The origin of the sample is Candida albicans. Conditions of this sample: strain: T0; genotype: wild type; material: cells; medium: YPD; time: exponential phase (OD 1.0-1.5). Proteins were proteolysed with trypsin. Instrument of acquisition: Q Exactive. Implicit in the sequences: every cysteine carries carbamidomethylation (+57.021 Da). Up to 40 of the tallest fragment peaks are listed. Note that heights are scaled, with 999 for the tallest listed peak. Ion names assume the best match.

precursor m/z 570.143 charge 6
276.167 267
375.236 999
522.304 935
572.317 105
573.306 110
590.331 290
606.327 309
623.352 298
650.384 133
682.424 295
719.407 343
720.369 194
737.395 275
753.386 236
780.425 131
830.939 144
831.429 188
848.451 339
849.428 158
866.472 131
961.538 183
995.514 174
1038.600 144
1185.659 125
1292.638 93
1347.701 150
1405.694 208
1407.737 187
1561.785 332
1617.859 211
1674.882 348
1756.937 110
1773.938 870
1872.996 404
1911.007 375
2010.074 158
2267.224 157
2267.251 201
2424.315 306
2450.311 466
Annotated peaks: 276.17 = y2 | 375.24 = y3 | 522.30 = y4 | 623.35 = y5 | 737.40 = y6 | 830.94 = b15(2+) | 1773.94 = b16 | 1873.00 = b17 | 2010.07 = b18 | 606.33 = y5-NH3 | 720.37 = y6-NH3
First choice: VGVIVHREKHEGGFDLVHIKDALENTFVTR
Confidence in the match: 0.90
Elemental formula: C153H243N45O44 | Share of listed intensity explained: 44% | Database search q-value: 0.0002 | Observed mass: 3414.814 Da | Residues the ladder does not order: V1-D15, I19-E24, T29-R30